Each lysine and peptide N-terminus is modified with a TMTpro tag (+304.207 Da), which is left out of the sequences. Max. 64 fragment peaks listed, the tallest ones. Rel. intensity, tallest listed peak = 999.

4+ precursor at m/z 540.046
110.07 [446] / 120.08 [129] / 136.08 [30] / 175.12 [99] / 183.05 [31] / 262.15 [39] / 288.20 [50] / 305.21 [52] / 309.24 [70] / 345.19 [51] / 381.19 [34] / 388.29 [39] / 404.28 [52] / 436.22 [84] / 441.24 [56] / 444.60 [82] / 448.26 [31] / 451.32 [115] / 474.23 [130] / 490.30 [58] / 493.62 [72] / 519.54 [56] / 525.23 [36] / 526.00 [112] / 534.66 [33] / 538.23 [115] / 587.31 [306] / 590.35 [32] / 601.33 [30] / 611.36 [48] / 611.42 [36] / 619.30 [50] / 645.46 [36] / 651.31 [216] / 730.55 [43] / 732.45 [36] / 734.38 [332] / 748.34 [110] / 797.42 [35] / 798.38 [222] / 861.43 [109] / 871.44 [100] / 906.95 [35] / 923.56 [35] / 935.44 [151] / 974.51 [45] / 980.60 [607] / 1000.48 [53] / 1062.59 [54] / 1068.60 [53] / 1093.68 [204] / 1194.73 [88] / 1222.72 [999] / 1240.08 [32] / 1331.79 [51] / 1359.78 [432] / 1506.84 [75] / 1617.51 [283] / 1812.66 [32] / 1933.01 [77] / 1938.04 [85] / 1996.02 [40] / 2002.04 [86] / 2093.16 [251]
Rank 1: QKDIEHFLEM(ox)SR, firm
Chemical formula: C82[13C]14H155N21[15N]4O28S
Calculated monoisotopic mass: 2156.1545 Da
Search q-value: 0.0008
Organism: Mus musculus
Measured neutral mass: 2156.155 Da
Stretches of unproven order: Q1-D3, E9-M10
Peak annotations:
110.07 [446] immonium H / 120.08 [129] immonium F / 136.08 [30] none / 175.12 [99] y1 / 183.05 [31] none / 262.15 [39] y2 / 288.20 [50] none / 305.21 [52] intact tag / 309.24 [70] none / 345.19 [51] y3-CH4SO / 381.19 [34] none / 388.29 [39] none / 404.28 [52] none / 436.22 [84] none / 441.24 [56] none / 444.60 [82] none / 448.26 [31] none / 451.32 [115] none / 474.23 [130] y4-CH4SO / 490.30 [58] none / 493.62 [72] none / 519.54 [56] none / 525.23 [36] none / 526.00 [112] none / 534.66 [33] none / 538.23 [115] y4 / 587.31 [306] y5-CH4SO / 590.35 [32] none / 601.33 [30] none / 611.36 [48] none / 611.42 [36] none / 619.30 [50] none / 645.46 [36] none / 651.31 [216] y5 / 730.55 [43] none / 732.45 [36] none / 734.38 [332] y6-CH4SO / 748.34 [110] none / 797.42 [35] none / 798.38 [222] y6 / 861.43 [109] none / 871.44 [100] y7-CH4SO / 906.95 [35] none / 923.56 [35] none / 935.44 [151] y7 / 974.51 [45] none / 980.60 [607] b3 / 1000.48 [53] y8-CH4SO / 1062.59 [54] none / 1068.60 [53] none / 1093.68 [204] b4 / 1194.73 [88] a5 / 1222.72 [999] b5 / 1240.08 [32] none / 1331.79 [51] a6 / 1359.78 [432] b6 / 1506.84 [75] b7 / 1617.51 [283] none / 1812.66 [32] none / 1933.01 [77] none / 1938.04 [85] none / 1996.02 [40] none / 2002.04 [86] none / 2093.16 [251] none

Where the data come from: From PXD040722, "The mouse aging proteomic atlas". Species of origin: Mus musculus. Conditions of this sample: strain: C57BL/6J; genotype: wild type; mixed in run: ages 6, 15, 24 and 30 months. Enzyme: trypsin. Spectra from Orbitrap Fusion Lumos.